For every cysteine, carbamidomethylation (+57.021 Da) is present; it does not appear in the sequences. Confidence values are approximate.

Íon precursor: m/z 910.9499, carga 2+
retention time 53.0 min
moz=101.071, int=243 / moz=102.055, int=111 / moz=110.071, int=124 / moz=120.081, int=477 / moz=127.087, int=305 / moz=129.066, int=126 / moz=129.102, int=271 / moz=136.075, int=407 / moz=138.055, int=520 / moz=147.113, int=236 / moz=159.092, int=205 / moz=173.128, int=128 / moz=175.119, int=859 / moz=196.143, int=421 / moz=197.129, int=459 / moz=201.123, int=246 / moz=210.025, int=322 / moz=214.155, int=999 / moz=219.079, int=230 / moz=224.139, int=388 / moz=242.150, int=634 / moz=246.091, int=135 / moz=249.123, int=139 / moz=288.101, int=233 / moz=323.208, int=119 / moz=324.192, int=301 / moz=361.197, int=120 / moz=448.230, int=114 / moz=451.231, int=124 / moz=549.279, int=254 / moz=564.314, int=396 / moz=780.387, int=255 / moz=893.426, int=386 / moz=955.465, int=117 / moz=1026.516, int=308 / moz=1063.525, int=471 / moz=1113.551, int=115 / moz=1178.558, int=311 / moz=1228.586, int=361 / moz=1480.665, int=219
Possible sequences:
  QIVSSQN(deam)GLSAWTSWR - 99%
Theoretical neutral mass: 1819.8853 Da | Matched intensity: 49% | Bonds covered: 9 of 15 | Order not shown by the fragments: Q1-I2, S4-Q6, G8-L9, S10-W12
Ions assigned:
moz=101.071, int=243, annotation=a1 / moz=102.055, int=111, annotation=n/a / moz=110.071, int=124, annotation=n/a / moz=120.081, int=477, annotation=n/a / moz=127.087, int=305, annotation=n/a / moz=129.066, int=126, annotation=n/a / moz=129.102, int=271, annotation=n/a / moz=136.075, int=407, annotation=n/a / moz=138.055, int=520, annotation=n/a / moz=147.113, int=236, annotation=n/a / moz=159.092, int=205, annotation=imm W / moz=173.128, int=128, annotation=internal LS-28 / moz=175.119, int=859, annotation=y1 / moz=196.143, int=421, annotation=n/a / moz=197.129, int=459, annotation=n/a / moz=201.123, int=246, annotation=internal LS / moz=210.025, int=322, annotation=n/a / moz=214.155, int=999, annotation=a2 / moz=219.079, int=230, annotation=n/a / moz=224.139, int=388, annotation=b2-18 / moz=242.150, int=634, annotation=b2 / moz=246.091, int=135, annotation=n/a / moz=249.123, int=139, annotation=n/a / moz=288.101, int=233, annotation=n/a / moz=323.208, int=119, annotation=b3-18 / moz=324.192, int=301, annotation=b3-17 / moz=361.197, int=120, annotation=y2 / moz=448.230, int=114, annotation=y3 / moz=451.231, int=124, annotation=n/a / moz=549.279, int=254, annotation=y4 / moz=564.314, int=396, annotation=n/a / moz=780.387, int=255, annotation=n/a / moz=893.426, int=386, annotation=y7 / moz=955.465, int=117, annotation=n/a / moz=1026.516, int=308, annotation=n/a / moz=1063.525, int=471, annotation=y9 / moz=1113.551, int=115, annotation=n/a / moz=1178.558, int=311, annotation=y10 / moz=1228.586, int=361, annotation=n/a / moz=1480.665, int=219, annotation=y13

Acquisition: Sample from Homo sapiens. Experimental condition: material: ejaculated spermatozoa. Digestion protease: trypsin. The fragmentation method was HCD.